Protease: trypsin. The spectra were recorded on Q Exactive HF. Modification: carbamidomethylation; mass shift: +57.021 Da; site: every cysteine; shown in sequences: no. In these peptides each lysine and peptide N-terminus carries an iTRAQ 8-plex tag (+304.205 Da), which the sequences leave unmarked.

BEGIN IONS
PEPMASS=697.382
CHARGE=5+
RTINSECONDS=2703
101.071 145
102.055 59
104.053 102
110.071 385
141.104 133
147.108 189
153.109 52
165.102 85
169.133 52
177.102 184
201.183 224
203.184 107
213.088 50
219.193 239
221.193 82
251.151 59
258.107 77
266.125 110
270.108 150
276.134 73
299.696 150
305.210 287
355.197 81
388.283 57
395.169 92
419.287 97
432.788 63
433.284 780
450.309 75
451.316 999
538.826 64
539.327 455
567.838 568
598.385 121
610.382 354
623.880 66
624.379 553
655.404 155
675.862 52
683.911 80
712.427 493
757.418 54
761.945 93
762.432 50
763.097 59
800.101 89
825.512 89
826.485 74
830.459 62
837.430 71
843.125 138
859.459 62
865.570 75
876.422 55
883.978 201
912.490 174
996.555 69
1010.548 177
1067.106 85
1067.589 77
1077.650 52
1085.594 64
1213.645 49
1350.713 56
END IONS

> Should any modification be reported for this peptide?
No, nothing to report.

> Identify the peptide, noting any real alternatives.
- QKPDGIFQEDGPVIHQEMIGGFK, probability 99%

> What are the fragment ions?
{"101.07": "imm(Q)", "102.06": "imm(E)", "104.05": "imm(M)", "110.07": "imm(H)", "213.09": "internal PD", "251.15": "internal IH", "258.11": "internal QE", "266.13": "internal HQ", "270.11": "internal PDG", "276.13": "internal FQ", "299.70": "y2(2+)", "305.21": "intact tag", "395.17": "internal HQE", "433.28": "b2(2+)", "451.32": "y1", "539.33": "b4(2+)", "567.84": "b5(2+)", "598.39": "y2", "624.38": "b6(2+)", "655.40": "y3", "675.86": "y9(2+)", "712.43": "y4", "757.42": "b15(3+)", "761.95": "b8(2+)", "800.10": "b16(3+)", "825.51": "y5", "830.46": "y12(2+)", "843.13": "b17(3+)", "865.57": "b2", "883.98": "b10(2+)", "912.49": "b11(2+)", "1010.55": "b13(2+)", "1067.59": "y7-H2O", "1077.65": "b4", "1085.59": "y7", "1213.65": "y8", "1350.71": "y9"}

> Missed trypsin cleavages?
Zero.

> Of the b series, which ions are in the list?
b2, b4, b5, b6, b8, b10, b11, b13, b15, b16 and b17.